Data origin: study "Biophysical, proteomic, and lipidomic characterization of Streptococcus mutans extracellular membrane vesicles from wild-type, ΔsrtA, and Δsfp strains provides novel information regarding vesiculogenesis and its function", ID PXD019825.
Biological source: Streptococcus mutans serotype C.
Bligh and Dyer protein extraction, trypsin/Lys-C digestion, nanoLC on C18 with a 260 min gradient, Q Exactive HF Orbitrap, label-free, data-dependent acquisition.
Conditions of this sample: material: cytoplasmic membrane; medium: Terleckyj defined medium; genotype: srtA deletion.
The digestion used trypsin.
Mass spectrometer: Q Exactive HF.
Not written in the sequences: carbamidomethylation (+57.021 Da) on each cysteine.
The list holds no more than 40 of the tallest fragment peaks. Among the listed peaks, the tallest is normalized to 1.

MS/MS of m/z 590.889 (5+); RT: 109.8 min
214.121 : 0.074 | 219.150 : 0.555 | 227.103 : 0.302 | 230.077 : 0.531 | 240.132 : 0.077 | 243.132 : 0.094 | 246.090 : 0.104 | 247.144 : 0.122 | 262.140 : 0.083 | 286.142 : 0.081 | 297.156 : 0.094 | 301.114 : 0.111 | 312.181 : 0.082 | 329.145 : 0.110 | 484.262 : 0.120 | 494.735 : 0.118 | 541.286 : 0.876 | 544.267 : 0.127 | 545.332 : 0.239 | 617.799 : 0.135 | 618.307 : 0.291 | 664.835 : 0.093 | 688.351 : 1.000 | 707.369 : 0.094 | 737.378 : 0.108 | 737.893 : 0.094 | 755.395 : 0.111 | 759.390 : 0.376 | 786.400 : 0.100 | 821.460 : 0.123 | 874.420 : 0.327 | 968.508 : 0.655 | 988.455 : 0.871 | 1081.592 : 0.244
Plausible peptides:
1) NDPELGKYWASLGDGIFVNDAFGTAHR (strong, 90%)
Formula: C133H192N36O41
Theoretical neutral mass: 2949.4046 Da
Explained intensity: 72%
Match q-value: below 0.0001
Protein: Phosphoglycerate kinase (pgk, Q8DVV2)
Position in protein: 131-157
Neutral mass: 2949.409 Da
Order not shown by the fragments: N1-D2, P3-I16, T24-A25, H26-R27
Peak identities: 312.181 -> y(2)+; 484.262 -> y(4)+; 541.286 -> y(5)+; 688.351 -> y(6)+; 759.390 -> y(7)+; 874.420 -> y(8)+; 988.455 -> y(9)+; 494.735 -> y(9)++; 544.267 -> y(10)++; 617.799 -> y(11)++; 230.077 -> b(2)+; 262.140 -> y(5)-H2O++; 214.121 -> internal-VN; 219.150 -> internal-FV-CO; 227.103 -> internal-PE; 243.132 -> internal-EL; 247.144 -> internal-FV; 286.142 -> internal-LGD; 301.114 -> internal-NDA; 329.145 -> internal-VND